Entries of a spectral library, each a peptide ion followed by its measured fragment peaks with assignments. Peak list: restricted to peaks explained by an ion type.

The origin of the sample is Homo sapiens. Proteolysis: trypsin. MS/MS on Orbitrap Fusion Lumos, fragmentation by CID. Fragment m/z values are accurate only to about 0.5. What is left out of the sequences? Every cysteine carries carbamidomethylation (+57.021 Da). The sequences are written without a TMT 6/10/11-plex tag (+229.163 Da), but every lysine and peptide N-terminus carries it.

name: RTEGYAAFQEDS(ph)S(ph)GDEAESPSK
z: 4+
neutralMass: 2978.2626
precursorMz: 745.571
mz_values: [280.77, 324.38, 376.33, 454.33, 463.32, 489.85, 560.35, 561.32, 563.26, 627.47, 647.39, 692.28, 776.36, 1002.50, 1018.27, 1066.74, 1102.45, 1167.32, 1201.48, 1210.30]
intensity_values: [36, 27, 13, 14, 28, 33, 100, 22, 21, 32, 43, 91, 13, 23, 13, 34, 41, 97, 40, 15]
label: ["y3^2", "y4^2", "y1", "b6^2", "y2", "b7^2", "y3", "y3 13C", "b8^2", "b9^2", "y4", "b10^2", "y5", "b15^2", "b16-98^2", "b16^2", "b17^2", "b18^2", "b19-18^2", "b20-98^2 or b19^2"]
Assignment confidence: 0.99

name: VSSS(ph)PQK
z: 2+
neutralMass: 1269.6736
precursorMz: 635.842
mz_values: [301.29, 329.29, 376.23, 416.24, 503.22, 572.17, 601.31, 602.13, 626.87, 844.30, 895.36]
intensity_values: [4, 8, 11, 7, 4, 100, 68, 3, 33, 7, 3]
label: ["a1", "b1", "y1", "b2", "b3", "b4-98", "y3", "y3 13C", "p-18^2", "y6-98", "b6"]
Assignment confidence: 0.98

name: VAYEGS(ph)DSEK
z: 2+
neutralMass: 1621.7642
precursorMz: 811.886
mz_values: [301.30, 329.28, 376.30, 400.30, 505.39, 563.26, 592.22, 692.32, 707.26, 802.65, 818.24, 833.26, 933.33, 962.36, 1031.36, 1125.48, 1149.52, 1196.66]
intensity_values: [15, 29, 21, 29, 9, 23, 100, 38, 17, 45, 14, 42, 61, 21, 15, 34, 15, 50]
label: ["a1", "b1", "y1", "b2", "y2", "b3", "y3", "b4", "y4", "p-18^2", "b6-98", "y6-98", "b7-98", "y7-98", "b7", "y8-98", "b9-98", "y9-98"]
Assignment confidence: 0.99